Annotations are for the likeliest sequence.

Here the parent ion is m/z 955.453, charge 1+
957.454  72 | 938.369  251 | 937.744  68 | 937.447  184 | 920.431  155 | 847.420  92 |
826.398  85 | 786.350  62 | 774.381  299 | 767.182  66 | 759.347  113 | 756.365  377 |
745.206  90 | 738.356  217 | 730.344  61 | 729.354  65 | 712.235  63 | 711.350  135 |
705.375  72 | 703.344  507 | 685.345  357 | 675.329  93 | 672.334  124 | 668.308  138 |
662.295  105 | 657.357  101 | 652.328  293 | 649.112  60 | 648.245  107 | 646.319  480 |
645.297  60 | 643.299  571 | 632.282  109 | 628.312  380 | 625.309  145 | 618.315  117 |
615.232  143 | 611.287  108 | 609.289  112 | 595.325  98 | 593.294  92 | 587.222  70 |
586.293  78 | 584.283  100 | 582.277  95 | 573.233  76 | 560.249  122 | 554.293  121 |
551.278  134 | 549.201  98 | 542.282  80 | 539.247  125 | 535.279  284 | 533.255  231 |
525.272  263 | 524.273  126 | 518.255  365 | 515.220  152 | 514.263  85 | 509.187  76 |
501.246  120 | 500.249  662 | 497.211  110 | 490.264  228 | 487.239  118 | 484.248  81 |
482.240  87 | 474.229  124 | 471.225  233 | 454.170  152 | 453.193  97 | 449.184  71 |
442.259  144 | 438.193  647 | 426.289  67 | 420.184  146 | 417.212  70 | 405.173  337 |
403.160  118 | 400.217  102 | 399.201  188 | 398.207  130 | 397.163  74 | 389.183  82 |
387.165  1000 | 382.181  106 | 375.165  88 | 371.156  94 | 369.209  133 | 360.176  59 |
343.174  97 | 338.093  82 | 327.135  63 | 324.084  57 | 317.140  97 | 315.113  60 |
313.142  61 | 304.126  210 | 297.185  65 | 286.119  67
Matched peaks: y_4 438.193, y_5 +I 551.278, y_6 +T 652.328, b_3 +TMA 304.126, b_4 +T 405.173, b_5 +I 518.255, b_6 +Q 646.319, b_7 +G 703.344, b_8 +A 774.381, y_4-H2O 420.184, y_7-H2O 705.375, b_4-H2O 387.165, b_5-H2O 500.249, b_6-H2O 628.312, b_7-H2O 685.345, b_8-H2O 756.365, a_5 490.264, a_6 618.315, prec-H2O 937.447, internal-TIQG 400.217, internal-MATI 417.212, b_5-H2O isotope 501.246
Match: TMATIQGAY - 0.99
Molecular formula: C41H66N10O14S; Bond coverage: 6 of 8; Protein's organism: Homo sapiens; Measured neutral mass: 954.446 Da; Residues the ladder does not order: T1-A3

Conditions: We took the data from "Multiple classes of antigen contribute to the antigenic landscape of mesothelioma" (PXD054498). The origin of the sample is Homo sapiens. No enzymatic digestion preceded the measurement of these peptides. The spectra were recorded on Bruker Daltonics timsTOF series.